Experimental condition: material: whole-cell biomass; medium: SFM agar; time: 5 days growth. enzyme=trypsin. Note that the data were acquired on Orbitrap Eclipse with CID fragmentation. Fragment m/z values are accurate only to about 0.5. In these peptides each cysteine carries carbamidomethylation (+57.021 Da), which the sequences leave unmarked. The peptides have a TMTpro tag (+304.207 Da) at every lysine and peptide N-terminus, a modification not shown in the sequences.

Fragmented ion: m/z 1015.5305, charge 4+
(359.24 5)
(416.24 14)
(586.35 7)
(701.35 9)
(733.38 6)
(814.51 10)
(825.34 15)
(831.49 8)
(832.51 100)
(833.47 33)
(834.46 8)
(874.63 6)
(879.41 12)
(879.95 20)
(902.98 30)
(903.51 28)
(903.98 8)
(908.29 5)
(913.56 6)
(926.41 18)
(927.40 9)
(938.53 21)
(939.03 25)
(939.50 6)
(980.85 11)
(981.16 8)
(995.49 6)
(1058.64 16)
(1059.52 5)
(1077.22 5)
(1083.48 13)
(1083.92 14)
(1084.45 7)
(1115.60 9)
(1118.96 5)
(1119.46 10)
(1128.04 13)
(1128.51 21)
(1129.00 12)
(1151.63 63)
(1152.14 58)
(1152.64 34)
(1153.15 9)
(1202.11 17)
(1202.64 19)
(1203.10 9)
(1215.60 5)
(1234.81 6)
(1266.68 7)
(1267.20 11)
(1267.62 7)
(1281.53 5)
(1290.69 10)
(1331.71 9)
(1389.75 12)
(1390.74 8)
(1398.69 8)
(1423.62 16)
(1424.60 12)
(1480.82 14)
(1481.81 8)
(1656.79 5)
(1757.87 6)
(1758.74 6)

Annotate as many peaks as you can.
359.24 y3 | 416.24 y4 | 701.35 y7 | 814.51 y8 | 913.56 y9 | 1480.82 y14 | 902.98 y17^2 | 938.53 y18^2 | 995.49 y19^2 | 1151.63 y22^2 | 1202.64 y23^2 | 1266.68 y24^2 | 733.38 b4 | 832.51 b5 | 1058.64 b7 | 1115.60 b8 | 1398.69 b11 | 1656.79 b13 | 1757.87 b14 | 879.41 b14^2 | 1128.51 b19^2 | 1083.48 b18-H2O^2 | 1118.96 b19-H2O^2 | 833.47 b5 isotope | 1059.52 b7 isotope | 1481.81 y14 isotope | 1758.74 b14 isotope

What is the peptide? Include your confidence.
{"VAEEVPEGPDAEETPDTLAPQVPIIEDVLDAVGIAR": "secure"}

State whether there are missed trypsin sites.
Zero.

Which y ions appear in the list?
y3, y4, y7, y8, y9, y14, y17, y18, y19, y22, y23 and y24.

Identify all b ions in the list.
b4, b5, b7, b8, b11, b13, b14 and b19.